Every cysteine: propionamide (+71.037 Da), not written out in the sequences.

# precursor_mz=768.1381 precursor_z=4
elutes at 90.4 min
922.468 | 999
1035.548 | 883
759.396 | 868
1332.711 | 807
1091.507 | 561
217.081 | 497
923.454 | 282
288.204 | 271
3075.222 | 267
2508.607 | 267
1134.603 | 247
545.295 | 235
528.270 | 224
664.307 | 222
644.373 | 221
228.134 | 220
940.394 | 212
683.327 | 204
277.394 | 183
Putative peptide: SELSGNFEQVILGMMTPTVLYDVQELR
ID confidence: 90%
Modified residues: none | Elemental formula: C135H217N33O44S2 | Calculated mass: 3068.5199 Da | Precursor mass error: +1.1 ppm | Share of listed intensity explained: 79% | Cleavages seen: 10 of 26 | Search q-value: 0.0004 | Measured neutral mass: 3068.523 Da
Annotated peaks: 217.081 is b(2), 228.134 is int QV, 288.204 is y(2), 528.270 is y(4)-NH3, 545.295 is y(4), 644.373 is y(5), 759.396 is y(6), 922.468 is y(7), 1035.548 is y(8), 1091.507 is b(10), 1134.603 is y(9), 1332.711 is y(11)

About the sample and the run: The sample was sourced from Bos taurus. Sample details: strain: German Holstein; material: kidney cortex and medulla; medium: total mixed ration, 15% crude protein. The protease used was trypsin. Note that the instrument was Q Exactive HF.